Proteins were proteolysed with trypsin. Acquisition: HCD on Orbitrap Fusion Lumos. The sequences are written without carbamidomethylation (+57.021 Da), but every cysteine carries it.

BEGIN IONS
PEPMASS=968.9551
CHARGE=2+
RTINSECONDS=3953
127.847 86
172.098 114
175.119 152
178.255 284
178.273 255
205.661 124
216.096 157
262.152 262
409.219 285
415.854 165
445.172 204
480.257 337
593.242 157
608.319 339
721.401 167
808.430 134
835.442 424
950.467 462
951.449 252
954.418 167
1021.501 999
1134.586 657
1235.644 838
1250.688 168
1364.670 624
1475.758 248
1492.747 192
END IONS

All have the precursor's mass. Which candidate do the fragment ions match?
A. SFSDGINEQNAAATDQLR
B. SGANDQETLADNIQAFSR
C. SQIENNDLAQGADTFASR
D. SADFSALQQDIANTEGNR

Select B (SGANDQETLADNIQAFSR). For the b and y ions, the match counts are 2 for A, 15 for B, 4 for C and 1 for D.

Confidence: near certain
Assignments:
- 175.119: y1
- 262.152: y2
- 409.219: y3
- 480.257: y4
- 608.319: y5
- 721.401: y6
- 835.442: y7
- 950.467: y8
- 1021.501: y9
- 1134.586: y10
- 1235.644: y11
- 1364.670: y12
- 1492.747: y13
- 216.096: b3
- 445.172: b5